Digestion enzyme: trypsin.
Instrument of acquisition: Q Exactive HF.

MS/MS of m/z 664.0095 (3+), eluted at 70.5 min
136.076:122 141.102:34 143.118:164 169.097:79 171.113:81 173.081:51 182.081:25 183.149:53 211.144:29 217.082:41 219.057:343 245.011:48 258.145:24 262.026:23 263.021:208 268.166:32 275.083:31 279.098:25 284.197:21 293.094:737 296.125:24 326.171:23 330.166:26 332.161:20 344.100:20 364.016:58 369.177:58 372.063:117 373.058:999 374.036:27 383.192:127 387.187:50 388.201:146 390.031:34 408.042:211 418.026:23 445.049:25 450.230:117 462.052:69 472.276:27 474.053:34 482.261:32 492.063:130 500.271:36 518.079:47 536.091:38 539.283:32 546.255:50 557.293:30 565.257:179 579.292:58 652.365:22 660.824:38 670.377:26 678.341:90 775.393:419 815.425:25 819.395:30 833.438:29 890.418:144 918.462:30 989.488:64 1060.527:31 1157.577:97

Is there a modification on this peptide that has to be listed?
No reportable modification.

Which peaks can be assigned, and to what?
450.230 is y4, 565.257 is y5 +D, 678.341 is y6 +L, 775.393 is y7 +P, 388.201 is y7++, 890.418 is y8 +D, 989.488 is y9 +V, 1060.527 is y10 +A, 1157.577 is y11 +P, 579.292 is y11++, 660.824 is y12++ +Y, 171.113 is b2 +GI, 258.145 is b3 +S, 387.187 is b4 +E, 500.271 is b5 +L, 557.293 is b6 +G, 670.377 is b7 +I, 833.438 is b8 +Y, 369.177 is b4-H2O, 482.261 is b5-H2O, 539.283 is b6-H2O, 652.365 is b7-H2O, 815.425 is b8-H2O, 143.118 is a2, 472.276 is a5, 268.166 is PAV internal, 284.197 is LGI internal, 326.171 is DPL internal, 330.166 is ISE internal, 332.161 is YPA internal, 383.192 is PAVD internal, 136.076 is Y immonium

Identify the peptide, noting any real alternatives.
GISELGIYPAVDPLDSTSR - firm